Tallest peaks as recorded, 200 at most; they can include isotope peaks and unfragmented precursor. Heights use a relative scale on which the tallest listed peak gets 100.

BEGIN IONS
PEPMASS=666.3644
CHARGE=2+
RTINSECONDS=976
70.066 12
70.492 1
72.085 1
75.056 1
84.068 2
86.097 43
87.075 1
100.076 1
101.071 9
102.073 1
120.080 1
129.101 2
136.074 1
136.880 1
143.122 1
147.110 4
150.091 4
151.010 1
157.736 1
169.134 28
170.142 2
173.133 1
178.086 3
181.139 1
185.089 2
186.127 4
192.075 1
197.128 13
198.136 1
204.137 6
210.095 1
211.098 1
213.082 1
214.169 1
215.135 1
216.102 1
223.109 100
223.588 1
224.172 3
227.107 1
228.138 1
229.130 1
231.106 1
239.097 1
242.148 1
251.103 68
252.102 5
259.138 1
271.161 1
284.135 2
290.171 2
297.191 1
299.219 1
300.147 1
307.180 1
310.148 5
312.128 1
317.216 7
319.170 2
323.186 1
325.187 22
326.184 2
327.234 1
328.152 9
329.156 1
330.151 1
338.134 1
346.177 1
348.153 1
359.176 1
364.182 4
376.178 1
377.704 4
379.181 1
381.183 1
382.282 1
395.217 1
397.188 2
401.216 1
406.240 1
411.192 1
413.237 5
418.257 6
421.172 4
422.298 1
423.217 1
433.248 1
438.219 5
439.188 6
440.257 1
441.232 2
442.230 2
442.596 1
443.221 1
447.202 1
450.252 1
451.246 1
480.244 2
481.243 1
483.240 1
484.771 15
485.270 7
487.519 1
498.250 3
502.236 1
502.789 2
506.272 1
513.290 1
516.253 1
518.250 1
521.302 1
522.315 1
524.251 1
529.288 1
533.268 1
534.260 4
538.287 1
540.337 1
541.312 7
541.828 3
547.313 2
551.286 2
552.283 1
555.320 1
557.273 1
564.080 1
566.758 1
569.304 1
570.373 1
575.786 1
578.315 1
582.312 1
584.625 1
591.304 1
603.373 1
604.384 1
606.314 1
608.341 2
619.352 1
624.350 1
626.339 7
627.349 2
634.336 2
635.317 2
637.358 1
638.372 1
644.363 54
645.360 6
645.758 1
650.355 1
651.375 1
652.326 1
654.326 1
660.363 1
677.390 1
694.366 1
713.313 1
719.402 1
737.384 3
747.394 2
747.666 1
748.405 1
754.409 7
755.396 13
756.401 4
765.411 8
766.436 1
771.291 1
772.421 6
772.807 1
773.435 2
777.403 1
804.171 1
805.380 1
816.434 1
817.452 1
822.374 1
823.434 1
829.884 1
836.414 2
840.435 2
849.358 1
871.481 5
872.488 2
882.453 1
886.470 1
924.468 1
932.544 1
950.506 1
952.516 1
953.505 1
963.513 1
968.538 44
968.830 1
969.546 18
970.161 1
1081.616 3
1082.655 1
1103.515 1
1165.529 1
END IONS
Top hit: SYIPVQPETLGK (prob. 99%)
Modifications: none
Elemental formula: C61H98N14O19
Precursor error: +0.7 ppm
Share of listed intensity explained: 75%
Bonds covered: 10 of 11
Protein's organism: Apis mellifera
Order taken from the database: S1-Y2
Peak labels: 70.066 is Imm-P, 86.097 is Imm-L/I, 101.071 is Imm-Q, 102.073 is Imm-Q isotope, 129.101 is y1-H2O, 136.074 is Imm-Y, 147.110 is y1, 169.134 is int(PV-CO), 197.128 is int(PV), 204.137 is y2, 215.135 is int(TL), 223.109 is a2, 251.103 is b2, 252.102 is b2 isotope, 317.216 is y3, 325.187 is int(PVQ), 328.152 is int(PET), 329.156 is int(PET) isotope, 346.177 is b3-H2O, 364.182 is b3, 377.704 is y7-H2O^2, 418.257 is y4, 441.232 is int(PETL), 443.221 is b4-H2O, 484.771 is y9^2, 485.270 is y9^2 isotope, 498.250 is int(PETLG), 529.288 is y5-H2O, 541.312 is y10^2, 547.313 is y5, 551.286 is int(PVQPE), 552.283 is int(PVQPE) isotope, 626.339 is y6-H2O, 627.349 is y6-NH3, 644.363 is y6, 645.360 is y6 isotope, 652.326 is int(PVQPET), 754.409 is y7-H2O, 755.396 is y7-NH3, 756.401 is y7-NH3 isotope, 772.421 is y7, 773.435 is y7 isotope, 871.481 is y8, 872.488 is y8 isotope, 950.506 is y9-H2O, 968.538 is y9, 969.546 is y9 isotope, 1081.616 is y10

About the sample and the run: Species: Apis mellifera. Conditions of this sample: material: sperm; time: adult male, 2-3 weeks after emergence; method: MudPIT, strong cation exchange then C18, Agilent QTOF. The proteins were cleaved with trypsin.